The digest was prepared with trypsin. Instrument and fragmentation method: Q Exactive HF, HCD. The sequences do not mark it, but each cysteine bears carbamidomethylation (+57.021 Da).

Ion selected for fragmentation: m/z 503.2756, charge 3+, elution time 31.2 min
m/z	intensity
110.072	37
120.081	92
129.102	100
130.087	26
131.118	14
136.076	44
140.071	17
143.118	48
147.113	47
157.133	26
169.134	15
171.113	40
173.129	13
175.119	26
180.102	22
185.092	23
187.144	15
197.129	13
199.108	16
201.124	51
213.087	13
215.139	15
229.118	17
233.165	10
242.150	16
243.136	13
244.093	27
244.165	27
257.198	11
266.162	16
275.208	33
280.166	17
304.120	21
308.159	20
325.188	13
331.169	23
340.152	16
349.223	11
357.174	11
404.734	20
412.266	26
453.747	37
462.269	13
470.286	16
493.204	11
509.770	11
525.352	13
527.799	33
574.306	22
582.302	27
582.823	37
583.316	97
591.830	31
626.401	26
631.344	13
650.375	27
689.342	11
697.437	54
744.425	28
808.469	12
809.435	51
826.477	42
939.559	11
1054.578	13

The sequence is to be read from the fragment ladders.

The precursor ion at m/z 503.2756 carries charge 3+, so its neutral mass is 1506.805 Da.

Here is the y series, read from the C-terminus and starting from water plus a proton (19.018):
y1 147.113: +128.095 = K
y2 275.208: +128.095 = K
y3 412.266: +137.058 = H
y4 525.352: +113.086 = L/I
y5 626.401: +101.049 = T
y6 697.437: +71.036 = A
y7 826.477: +129.040 = E
y8 939.559: +113.082 = L/I
y9 1054.578: +115.019 = D
Subtract the last y ion from the whole peptide (MH+): 453.23 = an unresolved gap

The steps fix <gap 453.23>DLEATLHKK, where a mass stands for residues that they leave open. Mass does not tell L from I, so L stands for either.

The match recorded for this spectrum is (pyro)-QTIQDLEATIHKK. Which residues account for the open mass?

The gap of 453.23 is (pyro)-QTIQ, calculated 453.222.
The whole peptide comes to 1506.804 Da, against 1506.805 measured.

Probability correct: 99%
Annotation: y1 at 147.11 | y2 at 275.21 | y3 at 412.27 | y4 at 525.35 | y5 at 626.40 | y6 at 697.44 | y6^2 at 349.22 | y7 at 826.48 | y8 at 939.56 | y8^2 at 470.29 | y9 at 1054.58 | y9^2 at 527.80 | y10^2 at 591.83 | b2 at 213.09 | y1-H2O at 129.10 | y1-NH3 at 130.09 | y2-H2O at 257.20 | y7-H2O at 808.47 | y7-H2O^2 at 404.73 | y10-H2O^2 at 582.82 | y10-NH3^2 at 583.32 | b3-H2O at 308.16 | a2 at 185.09 | internal IQD at 357.17 | H immonium at 110.07